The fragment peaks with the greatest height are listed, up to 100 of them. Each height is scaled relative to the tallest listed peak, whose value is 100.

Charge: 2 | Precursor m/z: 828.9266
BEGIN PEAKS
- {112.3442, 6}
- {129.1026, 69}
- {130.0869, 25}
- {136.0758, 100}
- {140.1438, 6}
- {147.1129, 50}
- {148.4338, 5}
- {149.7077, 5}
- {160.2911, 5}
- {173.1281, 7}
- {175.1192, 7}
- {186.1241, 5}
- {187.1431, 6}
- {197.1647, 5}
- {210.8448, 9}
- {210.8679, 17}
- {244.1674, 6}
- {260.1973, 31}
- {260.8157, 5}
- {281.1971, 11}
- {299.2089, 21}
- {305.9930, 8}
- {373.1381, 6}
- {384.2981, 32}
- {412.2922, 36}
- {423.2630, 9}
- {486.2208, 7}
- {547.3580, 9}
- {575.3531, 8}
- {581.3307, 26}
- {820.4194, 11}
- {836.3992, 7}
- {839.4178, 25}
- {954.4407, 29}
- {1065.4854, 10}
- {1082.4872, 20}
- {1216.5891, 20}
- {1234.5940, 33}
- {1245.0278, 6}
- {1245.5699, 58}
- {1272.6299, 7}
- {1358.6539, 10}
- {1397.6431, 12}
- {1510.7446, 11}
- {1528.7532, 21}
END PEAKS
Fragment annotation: imm(Y) 136.0758 | y1-H2O 129.1026 | y10 1245.5699 | y1 147.1129 | b4 412.2922 | b11 1234.5940 | a4 384.2981 | y2 260.1973 | y8 954.4407 | y5 581.3307 | y7 839.4178 | y1-NH3 130.0869 | b3 299.2089 | y13 1528.7532 | y9 1082.4872 | b11-H2O 1216.5891 | b12 1397.6431 | b13 1510.7446 | b3-H2O 281.1971 | p-NH3(2+) 820.4194 | y9-NH3 1065.4854 | y11 1358.6539 | y3 423.2630 | a5 547.3580 | b5 575.3531 | internal QDE 373.1381 | b2 186.1241
Peptide matches:
- KGLIYQDEEGTYLK, 0.99
PTMs: none; Monoisotopic mass: 1655.8407 Da; Intensity explained: 85%; Bonds covered: 11 of 13; Measured neutral mass: 1655.839 Da; Order not fixed by the main ion series: G10-T11

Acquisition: Material from Clostridioides difficile 630 was analysed. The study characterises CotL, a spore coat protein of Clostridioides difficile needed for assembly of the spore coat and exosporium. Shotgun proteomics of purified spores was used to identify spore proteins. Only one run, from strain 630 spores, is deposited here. The proteins had been digested by trypsin. Spectra were recorded on Q Exactive HF using HCD fragmentation.